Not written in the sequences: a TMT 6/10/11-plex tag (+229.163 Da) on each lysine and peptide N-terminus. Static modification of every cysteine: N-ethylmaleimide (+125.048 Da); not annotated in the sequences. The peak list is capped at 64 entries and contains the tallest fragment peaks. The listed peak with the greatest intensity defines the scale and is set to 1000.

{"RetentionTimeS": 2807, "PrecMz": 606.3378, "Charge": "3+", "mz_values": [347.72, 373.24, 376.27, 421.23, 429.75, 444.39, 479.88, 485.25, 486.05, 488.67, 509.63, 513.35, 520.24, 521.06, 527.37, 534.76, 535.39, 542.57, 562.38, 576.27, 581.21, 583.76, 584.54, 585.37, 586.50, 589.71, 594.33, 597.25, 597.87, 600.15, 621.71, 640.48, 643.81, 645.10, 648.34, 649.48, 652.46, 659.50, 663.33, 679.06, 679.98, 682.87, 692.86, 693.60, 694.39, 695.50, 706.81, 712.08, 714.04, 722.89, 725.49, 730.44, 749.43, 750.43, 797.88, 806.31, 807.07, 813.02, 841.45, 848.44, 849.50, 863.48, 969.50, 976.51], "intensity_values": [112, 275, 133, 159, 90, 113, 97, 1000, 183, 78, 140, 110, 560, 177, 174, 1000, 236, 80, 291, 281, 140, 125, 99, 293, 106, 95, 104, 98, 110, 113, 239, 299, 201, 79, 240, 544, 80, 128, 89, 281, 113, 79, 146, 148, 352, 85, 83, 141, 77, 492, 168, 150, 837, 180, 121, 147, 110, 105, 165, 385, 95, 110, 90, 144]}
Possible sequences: {"HDVLFQVTQFPTR": "confident, 99%"}
Calculated mass: 1815.9835 Da; Explained intensity: 57%; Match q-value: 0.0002; Neutral mass: 1815.992 Da; Order not shown by the fragments: H1-L4, P11-R13
Peaks accounted for: 373.24: y3+, 520.24: y4+, 648.34: y5+, 749.43: y6+, 848.44: y7+, 976.51: y8+, 488.67: y8++, 562.38: y9++, 694.39: b4+, 347.72: b4++, 841.45: b5+, 421.23: b5++, 969.50: b6+, 485.25: b6++, 534.76: b7++, 585.37: b8++, 649.48: b9++, 722.89: b10++, 714.04: b10-H2O++, 521.06: y4+ M+1, 695.50: b4+ M+1, 750.43: y6+ M+1, 849.50: y7+ M+1

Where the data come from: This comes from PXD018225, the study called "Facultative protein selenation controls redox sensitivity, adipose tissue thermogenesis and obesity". Sample: Mus musculus. Proteolysis was carried out with trypsin. Recorded with CID fragmentation (instrument: LTQ Orbitrap Velos). Fragment masses are of low resolution, good to about 0.5 m/z.